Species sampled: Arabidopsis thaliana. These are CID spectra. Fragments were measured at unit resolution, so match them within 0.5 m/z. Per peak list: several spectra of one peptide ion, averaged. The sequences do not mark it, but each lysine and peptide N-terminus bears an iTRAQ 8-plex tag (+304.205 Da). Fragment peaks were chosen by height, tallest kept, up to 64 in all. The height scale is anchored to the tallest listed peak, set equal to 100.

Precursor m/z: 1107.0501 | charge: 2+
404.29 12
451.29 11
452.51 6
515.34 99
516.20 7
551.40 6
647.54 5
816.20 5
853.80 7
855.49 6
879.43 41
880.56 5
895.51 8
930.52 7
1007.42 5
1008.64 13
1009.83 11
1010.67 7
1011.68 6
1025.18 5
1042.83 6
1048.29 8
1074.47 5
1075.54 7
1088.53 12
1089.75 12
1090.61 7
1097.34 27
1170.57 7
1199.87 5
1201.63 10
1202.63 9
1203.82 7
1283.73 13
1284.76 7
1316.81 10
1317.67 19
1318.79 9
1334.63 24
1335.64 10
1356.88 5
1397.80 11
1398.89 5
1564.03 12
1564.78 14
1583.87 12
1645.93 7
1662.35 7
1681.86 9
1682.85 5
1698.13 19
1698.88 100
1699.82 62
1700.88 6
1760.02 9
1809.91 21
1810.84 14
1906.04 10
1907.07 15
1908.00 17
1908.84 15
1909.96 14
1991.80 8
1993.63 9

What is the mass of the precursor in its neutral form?
2212.086 Da = 2 × (m/z − 1.00728).

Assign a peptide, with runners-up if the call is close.
VFVNDQYLNWDPENR (99%)

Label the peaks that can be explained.
404.29  b1
515.34  y4
516.20  y4 iso1
551.40  b2
879.43  b5
880.56  b5 iso1
930.52  y7
1170.57  b7
1283.73  b8
1284.76  b8 iso1
1317.67  y10-NH3
1318.79  y10-NH3 iso1
1334.63  y10
1335.64  y10 iso1
1397.80  b9
1398.89  b9 iso1
1583.87  b10
1681.86  b11-NH3
1682.85  b11-NH3 iso1
1698.88  b11
1699.82  b11 iso1
1809.91  y14
1810.84  y14 iso1
1907.07  b13-H2O